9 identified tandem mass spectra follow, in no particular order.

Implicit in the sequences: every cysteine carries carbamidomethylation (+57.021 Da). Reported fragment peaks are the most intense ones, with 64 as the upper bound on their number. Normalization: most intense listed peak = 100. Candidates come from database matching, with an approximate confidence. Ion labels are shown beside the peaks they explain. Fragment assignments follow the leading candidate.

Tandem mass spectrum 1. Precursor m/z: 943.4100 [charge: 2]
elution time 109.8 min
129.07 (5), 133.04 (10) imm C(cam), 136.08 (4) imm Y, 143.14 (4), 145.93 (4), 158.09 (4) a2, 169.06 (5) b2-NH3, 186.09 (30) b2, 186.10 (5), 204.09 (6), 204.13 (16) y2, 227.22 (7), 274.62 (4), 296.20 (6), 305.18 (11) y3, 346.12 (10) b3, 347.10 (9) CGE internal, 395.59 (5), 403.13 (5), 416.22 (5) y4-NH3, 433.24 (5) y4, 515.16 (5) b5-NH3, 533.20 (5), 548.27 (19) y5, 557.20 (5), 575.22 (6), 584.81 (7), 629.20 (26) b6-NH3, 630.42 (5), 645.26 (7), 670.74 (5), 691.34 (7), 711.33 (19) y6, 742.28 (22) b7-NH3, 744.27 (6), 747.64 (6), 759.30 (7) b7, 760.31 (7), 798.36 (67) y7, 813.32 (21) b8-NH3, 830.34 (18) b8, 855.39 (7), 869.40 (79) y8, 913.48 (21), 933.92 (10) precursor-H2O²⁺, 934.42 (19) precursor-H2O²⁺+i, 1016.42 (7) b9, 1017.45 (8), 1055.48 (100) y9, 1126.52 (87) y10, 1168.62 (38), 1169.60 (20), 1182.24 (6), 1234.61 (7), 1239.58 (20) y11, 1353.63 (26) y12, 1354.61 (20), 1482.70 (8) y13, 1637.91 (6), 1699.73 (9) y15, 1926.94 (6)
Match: GQCGENLAWASYDQTGK via the M+1 peak (prob. 90%)
Modified residues: only the fixed ones
Calculated monoisotopic mass: 1883.8108 Da
Explained intensity: 73%
Protein match: Golgi-associated plant pathogenesis-related protein 1 (GLIPR2, Q9H4G4)

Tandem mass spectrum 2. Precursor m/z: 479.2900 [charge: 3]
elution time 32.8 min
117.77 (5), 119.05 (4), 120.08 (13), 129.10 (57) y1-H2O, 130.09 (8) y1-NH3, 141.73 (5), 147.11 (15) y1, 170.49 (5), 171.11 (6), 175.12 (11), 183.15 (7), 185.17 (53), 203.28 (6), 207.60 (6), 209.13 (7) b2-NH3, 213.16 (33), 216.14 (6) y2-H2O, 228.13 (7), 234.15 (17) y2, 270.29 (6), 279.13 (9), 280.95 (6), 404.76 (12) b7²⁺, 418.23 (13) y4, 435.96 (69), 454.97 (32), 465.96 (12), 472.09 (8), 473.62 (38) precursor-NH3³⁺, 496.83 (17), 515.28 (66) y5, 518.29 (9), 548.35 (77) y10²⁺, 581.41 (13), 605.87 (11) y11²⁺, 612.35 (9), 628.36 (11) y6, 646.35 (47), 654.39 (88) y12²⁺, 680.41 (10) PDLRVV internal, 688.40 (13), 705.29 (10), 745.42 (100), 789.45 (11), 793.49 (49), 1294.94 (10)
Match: KPDLRVVIPPSSK (prob. 90%)
Modified residues: none
Calculated monoisotopic mass: 1434.8558 Da
Error: -5.3 ppm
Explained intensity: 42%
Protein match: Myocyte-specific enhancer factor 2A (MEF2A, Q02078)

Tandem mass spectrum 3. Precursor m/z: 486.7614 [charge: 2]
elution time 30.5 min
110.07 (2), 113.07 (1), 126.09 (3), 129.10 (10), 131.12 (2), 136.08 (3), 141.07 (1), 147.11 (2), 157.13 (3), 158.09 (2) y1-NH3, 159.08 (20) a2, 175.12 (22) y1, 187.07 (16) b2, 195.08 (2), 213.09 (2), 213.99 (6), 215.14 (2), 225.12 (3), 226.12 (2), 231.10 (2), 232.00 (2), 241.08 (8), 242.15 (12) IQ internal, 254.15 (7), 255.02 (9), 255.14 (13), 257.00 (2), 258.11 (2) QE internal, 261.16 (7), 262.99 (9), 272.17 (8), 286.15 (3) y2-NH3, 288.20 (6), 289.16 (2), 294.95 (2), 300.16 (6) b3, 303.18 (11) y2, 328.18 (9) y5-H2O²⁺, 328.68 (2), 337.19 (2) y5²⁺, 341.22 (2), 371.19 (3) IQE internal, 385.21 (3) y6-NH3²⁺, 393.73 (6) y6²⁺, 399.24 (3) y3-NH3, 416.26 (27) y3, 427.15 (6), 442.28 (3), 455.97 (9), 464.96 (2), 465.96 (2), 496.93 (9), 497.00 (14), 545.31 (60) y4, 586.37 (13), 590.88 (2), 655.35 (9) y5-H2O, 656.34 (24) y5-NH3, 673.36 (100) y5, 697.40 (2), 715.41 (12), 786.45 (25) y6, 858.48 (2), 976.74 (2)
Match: N(deam)AIQEIQR (prob. 99%)
Modified residues: deamidation on N1
Calculated monoisotopic mass: 971.5036 Da
Error: +4.8 ppm
Explained intensity: 64%
Protein match: Cullin-3 (CUL3, Q13618)

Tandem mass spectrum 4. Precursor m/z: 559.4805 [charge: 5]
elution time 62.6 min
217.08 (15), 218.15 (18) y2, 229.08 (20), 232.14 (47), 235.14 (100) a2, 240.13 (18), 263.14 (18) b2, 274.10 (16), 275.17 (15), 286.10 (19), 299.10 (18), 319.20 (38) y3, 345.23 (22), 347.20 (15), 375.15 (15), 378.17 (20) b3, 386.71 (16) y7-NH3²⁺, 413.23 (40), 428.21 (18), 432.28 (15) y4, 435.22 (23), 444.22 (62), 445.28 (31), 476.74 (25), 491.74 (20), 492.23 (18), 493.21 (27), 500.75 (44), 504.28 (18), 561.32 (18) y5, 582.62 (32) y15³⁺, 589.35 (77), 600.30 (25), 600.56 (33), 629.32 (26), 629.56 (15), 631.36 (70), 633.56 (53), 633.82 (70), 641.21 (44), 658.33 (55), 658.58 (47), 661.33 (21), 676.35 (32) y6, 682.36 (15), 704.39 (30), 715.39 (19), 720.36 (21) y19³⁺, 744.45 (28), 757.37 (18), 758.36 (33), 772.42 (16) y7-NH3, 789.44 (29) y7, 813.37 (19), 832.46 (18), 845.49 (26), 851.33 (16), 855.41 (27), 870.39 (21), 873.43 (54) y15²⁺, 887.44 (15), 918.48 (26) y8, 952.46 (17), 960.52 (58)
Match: YVDEKDVAKPSEEEQKELDEITAK (prob. 90%)
Modified residues: none
Calculated monoisotopic mass: 2792.3604 Da
Error: +2.1 ppm
Explained intensity: 24%
Protein match: Pre-mRNA-processing factor 17 (CDC40, O60508)

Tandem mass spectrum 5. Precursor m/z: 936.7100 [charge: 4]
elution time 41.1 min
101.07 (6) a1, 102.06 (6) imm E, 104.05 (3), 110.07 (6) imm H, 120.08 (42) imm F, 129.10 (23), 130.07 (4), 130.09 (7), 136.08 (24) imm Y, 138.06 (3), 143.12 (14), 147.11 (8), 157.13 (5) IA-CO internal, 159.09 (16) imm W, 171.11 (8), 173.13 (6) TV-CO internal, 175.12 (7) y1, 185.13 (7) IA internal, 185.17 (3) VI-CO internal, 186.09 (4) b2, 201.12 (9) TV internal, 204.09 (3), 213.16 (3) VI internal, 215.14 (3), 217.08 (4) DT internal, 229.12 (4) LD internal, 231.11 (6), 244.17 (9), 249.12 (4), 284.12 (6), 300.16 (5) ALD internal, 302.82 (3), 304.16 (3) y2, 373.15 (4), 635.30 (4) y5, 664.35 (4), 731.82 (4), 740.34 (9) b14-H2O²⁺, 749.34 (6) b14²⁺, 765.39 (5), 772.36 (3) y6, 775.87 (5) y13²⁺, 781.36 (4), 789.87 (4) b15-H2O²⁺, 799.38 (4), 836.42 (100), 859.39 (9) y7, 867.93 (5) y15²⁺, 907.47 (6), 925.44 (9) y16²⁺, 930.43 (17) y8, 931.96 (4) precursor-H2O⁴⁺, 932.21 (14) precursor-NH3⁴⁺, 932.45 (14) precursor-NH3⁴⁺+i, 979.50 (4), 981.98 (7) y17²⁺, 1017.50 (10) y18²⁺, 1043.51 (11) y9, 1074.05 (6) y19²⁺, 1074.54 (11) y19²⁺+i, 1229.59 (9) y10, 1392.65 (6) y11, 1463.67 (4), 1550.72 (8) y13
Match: QGSFQGGFRSTQDTVIALDALSAYWIASHTTEER via the M+1 peak (prob. 90%)
Modified residues: none
Calculated monoisotopic mass: 3741.8023 Da
Explained intensity: 58%

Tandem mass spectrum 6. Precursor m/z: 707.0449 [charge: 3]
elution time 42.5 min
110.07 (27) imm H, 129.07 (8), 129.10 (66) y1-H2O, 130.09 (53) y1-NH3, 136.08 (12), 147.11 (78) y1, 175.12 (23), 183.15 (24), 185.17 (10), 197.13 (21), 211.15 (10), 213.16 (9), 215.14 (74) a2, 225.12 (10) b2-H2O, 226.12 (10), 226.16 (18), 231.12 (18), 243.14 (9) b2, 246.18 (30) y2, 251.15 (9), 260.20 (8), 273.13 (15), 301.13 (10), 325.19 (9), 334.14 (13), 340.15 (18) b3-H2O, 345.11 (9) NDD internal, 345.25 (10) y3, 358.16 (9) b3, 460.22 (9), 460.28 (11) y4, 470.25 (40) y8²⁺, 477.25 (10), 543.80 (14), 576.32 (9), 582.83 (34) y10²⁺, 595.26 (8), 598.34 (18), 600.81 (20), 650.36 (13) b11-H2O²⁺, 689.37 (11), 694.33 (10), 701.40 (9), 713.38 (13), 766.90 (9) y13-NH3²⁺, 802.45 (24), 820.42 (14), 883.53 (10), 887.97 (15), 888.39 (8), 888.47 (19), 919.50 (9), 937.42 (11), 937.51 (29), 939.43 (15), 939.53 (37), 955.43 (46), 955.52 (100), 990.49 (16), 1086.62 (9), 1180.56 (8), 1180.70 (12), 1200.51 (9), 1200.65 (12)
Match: EIDLVNRDPKHLNDDVVK (prob. 90%)
Modified residues: none
Calculated monoisotopic mass: 2118.1069 Da
Error: +2.8 ppm
Explained intensity: 40%
Protein match: Caveolin-1 (CAV1, Q03135)

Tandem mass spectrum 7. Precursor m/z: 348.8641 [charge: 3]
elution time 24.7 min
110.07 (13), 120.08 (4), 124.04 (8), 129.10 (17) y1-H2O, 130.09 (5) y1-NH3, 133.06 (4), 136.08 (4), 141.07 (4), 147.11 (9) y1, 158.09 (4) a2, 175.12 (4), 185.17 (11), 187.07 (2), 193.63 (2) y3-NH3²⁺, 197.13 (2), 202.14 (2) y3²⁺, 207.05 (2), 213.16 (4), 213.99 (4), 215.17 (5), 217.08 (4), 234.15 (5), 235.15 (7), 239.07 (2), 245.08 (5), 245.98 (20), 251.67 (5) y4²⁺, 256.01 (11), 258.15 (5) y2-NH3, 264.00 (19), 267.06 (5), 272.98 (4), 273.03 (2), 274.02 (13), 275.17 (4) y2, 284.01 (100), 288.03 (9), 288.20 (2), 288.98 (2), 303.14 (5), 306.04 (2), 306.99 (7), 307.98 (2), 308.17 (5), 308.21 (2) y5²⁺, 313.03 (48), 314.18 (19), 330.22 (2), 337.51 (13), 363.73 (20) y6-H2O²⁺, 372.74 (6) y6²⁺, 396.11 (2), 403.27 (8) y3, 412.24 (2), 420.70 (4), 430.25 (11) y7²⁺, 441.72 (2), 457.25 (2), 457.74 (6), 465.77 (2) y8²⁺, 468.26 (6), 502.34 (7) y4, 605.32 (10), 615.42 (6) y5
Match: NADELVKQK (prob. 99%)
Modified residues: none
Calculated monoisotopic mass: 1043.5611 Da
Error: +8.9 ppm
Explained intensity: 22%
Protein match: T-complex protein 1 subunit alpha (TCP1, P17987)

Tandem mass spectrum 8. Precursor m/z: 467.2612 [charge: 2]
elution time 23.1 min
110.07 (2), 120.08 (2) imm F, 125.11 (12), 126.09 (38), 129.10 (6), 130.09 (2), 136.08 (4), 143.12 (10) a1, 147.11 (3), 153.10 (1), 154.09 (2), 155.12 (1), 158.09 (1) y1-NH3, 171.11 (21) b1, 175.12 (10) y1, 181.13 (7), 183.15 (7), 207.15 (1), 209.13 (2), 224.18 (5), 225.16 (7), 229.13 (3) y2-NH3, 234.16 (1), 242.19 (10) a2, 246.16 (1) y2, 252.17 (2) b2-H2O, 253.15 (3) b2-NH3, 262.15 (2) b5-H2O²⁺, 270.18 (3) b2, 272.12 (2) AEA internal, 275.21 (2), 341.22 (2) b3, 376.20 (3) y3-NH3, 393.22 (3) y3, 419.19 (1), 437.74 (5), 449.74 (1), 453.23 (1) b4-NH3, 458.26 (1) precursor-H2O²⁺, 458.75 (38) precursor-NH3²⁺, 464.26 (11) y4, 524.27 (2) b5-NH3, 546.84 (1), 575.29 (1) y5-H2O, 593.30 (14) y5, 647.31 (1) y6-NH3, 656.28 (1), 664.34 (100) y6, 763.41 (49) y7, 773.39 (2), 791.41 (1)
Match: (ac)-KVAEAFAR (prob. 99%)
Modified residues: acetylation on the N-terminus
Calculated monoisotopic mass: 932.5080 Da
Error: -0.1 ppm
Explained intensity: 72%
Protein match: Glycerol-3-phosphate dehydrogenase [NAD(+)], cytoplasmic (GPD1, P21695)

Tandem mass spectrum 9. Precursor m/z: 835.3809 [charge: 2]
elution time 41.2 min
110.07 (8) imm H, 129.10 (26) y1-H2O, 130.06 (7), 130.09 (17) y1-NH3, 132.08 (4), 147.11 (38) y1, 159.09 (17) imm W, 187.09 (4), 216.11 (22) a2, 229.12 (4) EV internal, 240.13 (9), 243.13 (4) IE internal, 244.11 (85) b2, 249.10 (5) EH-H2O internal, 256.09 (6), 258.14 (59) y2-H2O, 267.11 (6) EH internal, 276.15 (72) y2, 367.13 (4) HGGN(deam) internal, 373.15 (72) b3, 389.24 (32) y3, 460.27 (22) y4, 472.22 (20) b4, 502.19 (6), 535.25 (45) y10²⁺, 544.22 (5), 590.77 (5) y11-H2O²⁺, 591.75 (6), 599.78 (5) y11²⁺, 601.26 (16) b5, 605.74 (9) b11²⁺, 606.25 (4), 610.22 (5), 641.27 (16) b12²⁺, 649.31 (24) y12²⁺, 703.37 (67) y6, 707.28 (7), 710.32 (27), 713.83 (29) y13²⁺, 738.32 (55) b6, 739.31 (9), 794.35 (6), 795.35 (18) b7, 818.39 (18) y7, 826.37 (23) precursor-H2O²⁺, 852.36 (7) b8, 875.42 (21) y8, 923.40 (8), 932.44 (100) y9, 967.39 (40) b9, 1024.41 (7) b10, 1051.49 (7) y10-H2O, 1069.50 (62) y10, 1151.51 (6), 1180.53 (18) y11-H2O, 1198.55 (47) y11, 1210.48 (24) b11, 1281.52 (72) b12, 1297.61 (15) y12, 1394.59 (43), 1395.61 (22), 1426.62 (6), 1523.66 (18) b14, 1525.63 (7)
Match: GWEVEHGGN(deam)GWAIEK (prob. 99%)
Modified residues: deamidation on N9
Calculated monoisotopic mass: 1668.7532 Da
Error: -3.6 ppm
Explained intensity: 87%
Protein match: F-box only protein 17 (FBXO17, Q96EF6)

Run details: The sample was taken from Homo sapiens. The sample was digested using trypsin. Which fragmentation method? HCD.